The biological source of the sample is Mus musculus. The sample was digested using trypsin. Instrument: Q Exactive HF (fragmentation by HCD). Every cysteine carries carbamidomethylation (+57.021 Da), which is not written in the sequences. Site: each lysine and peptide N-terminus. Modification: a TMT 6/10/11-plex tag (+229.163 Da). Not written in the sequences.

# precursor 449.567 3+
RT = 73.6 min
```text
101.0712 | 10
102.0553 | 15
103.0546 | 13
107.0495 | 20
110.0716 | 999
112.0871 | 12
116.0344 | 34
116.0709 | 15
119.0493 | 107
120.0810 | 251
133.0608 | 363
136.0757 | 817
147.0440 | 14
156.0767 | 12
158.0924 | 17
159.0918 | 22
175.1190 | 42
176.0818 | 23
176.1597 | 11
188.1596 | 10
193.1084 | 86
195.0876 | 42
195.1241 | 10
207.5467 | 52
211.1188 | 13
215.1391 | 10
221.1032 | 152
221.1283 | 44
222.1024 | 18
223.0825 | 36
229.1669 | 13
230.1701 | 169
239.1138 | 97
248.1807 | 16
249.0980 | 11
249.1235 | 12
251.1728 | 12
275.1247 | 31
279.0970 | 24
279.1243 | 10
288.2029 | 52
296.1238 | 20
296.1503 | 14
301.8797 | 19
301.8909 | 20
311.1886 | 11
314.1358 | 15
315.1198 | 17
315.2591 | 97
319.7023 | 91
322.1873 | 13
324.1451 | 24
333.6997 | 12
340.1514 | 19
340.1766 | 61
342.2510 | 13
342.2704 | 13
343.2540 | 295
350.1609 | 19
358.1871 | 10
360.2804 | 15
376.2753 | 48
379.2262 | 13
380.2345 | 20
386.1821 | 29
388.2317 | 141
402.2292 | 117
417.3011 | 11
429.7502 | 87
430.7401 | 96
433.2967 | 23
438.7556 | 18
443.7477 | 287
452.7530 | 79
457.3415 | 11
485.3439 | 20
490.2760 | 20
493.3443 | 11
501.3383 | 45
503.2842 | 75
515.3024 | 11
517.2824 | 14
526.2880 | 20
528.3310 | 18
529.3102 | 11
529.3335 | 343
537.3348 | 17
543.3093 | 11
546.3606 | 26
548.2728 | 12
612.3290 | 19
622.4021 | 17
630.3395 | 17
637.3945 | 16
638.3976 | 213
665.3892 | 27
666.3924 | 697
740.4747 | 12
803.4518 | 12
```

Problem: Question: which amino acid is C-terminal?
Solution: N (asparagine).

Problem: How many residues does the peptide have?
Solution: Peptide length = 8 residues.

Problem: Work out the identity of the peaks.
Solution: {"imm(H)": 110.0716, "imm(Y)": 136.0757, "b3": 666.3924, "y1": 133.0608, "b2": 529.3335, "b1": 343.2540, "b5-H2O++": 443.7477, "imm(F)": 120.0810, "a3": 638.3976, "whole tag": 230.1701, "int HT-H2O": 221.1032, "b4++": 402.2292, "a1": 315.2591, "int HT": 239.1138, "b5++": 452.7530, "a2": 501.3383, "int TF-CO": 221.1283, "y1-NH3": 116.0344, "int HH": 275.1247, "int HTF": 386.1821, "int WH": 324.1451, "y2-NH3": 279.0970, "imm(W)": 159.0918, "y2": 296.1238, "b6++": 526.2880, "int WH-CO": 296.1503, "b6-H2O++": 517.2824, "int HT-CO": 211.1188, "int TF": 249.1235, "b3++": 333.6997, "b4": 803.4518}

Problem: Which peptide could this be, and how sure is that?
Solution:
#1 IWHHTFYN - 99%

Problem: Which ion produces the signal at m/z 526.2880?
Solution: m/z 526.2880 represents b6++, namely the first 6 residues (IWHHTF), charge 2+.

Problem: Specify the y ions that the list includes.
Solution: y1 and y2.

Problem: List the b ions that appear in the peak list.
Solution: b1, b2, b3, b4, b5 and b6.